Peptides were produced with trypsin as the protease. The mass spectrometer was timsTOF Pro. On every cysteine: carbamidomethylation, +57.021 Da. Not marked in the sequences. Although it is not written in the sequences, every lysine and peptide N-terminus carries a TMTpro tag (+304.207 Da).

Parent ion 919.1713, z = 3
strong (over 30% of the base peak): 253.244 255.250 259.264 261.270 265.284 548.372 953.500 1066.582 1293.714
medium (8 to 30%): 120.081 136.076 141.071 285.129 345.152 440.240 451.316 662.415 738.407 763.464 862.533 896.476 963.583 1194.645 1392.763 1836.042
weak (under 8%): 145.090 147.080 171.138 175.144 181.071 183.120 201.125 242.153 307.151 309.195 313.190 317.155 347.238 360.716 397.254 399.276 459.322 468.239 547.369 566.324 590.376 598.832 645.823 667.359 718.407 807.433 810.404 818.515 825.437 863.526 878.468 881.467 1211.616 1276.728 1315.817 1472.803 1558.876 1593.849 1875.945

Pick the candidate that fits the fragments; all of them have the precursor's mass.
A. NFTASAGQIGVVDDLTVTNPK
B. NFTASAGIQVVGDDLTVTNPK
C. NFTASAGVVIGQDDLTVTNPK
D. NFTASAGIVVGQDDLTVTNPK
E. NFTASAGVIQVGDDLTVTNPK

B fits best. Matched ions (b and y): 12 for A, 15 for B, 11 for C, 12 for D and 13 for E.

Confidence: near certain
Fragment matches: 451.32 (y1 +K) | 548.37 (y2 +P) | 662.42 (y3 +N) | 763.46 (y4 +T) | 862.53 (y5 +V) | 963.58 (y6 +T) | 566.32 (b2 +NF) | 738.41 (b4 +TA) | 825.44 (b5 +S) | 896.48 (b6 +A) | 953.50 (b7 +G) | 1066.58 (b8 +I) | 1194.65 (b9 +Q) | 1293.71 (b10 +V) | 1392.76 (b11 +V) | 807.43 (b5-H2O) | 878.47 (b6-H2O) | 1875.95 (b16-H2O) | 120.08 (F immonium)